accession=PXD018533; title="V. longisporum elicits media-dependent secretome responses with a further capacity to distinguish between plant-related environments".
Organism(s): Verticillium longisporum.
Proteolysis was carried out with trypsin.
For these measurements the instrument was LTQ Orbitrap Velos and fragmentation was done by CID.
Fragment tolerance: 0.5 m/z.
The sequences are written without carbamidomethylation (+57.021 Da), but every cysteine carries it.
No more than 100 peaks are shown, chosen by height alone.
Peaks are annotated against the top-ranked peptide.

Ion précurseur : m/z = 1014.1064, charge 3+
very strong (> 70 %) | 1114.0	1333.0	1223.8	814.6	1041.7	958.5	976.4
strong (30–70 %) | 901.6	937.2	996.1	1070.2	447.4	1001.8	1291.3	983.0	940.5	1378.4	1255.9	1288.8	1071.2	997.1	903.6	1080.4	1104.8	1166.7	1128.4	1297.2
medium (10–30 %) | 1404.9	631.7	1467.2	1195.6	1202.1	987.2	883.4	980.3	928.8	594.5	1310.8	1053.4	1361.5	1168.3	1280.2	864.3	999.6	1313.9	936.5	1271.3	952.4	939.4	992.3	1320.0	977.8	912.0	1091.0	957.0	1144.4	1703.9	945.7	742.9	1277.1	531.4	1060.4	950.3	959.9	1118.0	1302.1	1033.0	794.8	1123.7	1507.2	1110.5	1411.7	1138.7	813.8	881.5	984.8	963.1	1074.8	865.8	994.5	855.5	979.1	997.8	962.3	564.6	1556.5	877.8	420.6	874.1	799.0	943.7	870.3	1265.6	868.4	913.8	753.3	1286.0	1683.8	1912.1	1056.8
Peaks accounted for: 447.4 y5+, 594.5 y6+, 814.6 y8+, 901.6 y9+, 957.0 b18++ or y20++, 958.5 y10+, 976.4 b19-H2O++, 1033.0 b20-H2O++, 1110.5 b10-H2O+ or y12-H2O+, 1114.0 b22++, 1128.4 b10+ or y12+, 1288.8 b25-H2O++, 1333.0 b26++, 1361.5 b12-NH3+ or b27++, 1378.4 b12+, 1683.8 b15+
Matches:
* DPDAAYNSM(ox)FYSAAYSAAGLGSGYFAGSGR, 90%
Modified residues: oxidation on M9 | Calculated mass: 3039.2981 Da | Explained intensity: 26% | Bond coverage: 8 of 29 | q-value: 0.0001 | Precursor neutral mass: 3039.297 Da